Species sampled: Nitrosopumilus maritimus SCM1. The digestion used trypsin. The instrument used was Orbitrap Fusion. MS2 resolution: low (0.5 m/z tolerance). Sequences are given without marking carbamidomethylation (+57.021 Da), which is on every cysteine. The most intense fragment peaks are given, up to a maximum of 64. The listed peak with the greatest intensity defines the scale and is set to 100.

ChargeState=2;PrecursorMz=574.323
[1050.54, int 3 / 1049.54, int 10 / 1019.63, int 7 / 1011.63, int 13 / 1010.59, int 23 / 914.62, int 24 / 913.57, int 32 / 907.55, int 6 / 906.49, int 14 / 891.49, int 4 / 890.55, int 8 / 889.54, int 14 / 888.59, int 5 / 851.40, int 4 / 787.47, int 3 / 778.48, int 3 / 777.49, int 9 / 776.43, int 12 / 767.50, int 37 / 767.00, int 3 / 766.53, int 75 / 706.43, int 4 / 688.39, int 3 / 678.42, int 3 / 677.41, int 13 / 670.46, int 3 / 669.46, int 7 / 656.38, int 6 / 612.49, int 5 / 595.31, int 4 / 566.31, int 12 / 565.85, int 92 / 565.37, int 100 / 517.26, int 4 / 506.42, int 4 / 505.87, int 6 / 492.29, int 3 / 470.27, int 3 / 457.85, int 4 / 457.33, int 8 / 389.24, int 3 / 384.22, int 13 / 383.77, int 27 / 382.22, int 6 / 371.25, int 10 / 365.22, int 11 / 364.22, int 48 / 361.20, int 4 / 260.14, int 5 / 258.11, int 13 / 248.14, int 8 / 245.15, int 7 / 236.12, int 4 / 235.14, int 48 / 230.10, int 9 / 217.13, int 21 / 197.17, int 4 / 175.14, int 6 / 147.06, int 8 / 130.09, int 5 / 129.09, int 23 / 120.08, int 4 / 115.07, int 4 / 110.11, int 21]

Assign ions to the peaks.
{"y_1": 147.06, "y_2": 248.14, "y_3": 361.20, "y_4": 492.29, "y_6": 706.43, "y_7(2+)": 389.24, "y_8": 906.49, "y_9": 1019.63, "b_3": 371.25, "b_6": 656.38, "b_7": 787.47, "y_1-H2O": 129.09, "y_2-H2O": 230.10, "y_6-H2O": 688.39, "y_8-H2O": 888.59, "y_8-NH3": 889.54, "parent-H2O(2+)": 565.37, "y_8-NH3 isotope": 890.55, "y_8 isotope": 907.55}

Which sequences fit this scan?
KLEAVDMITK
Probability: 0.95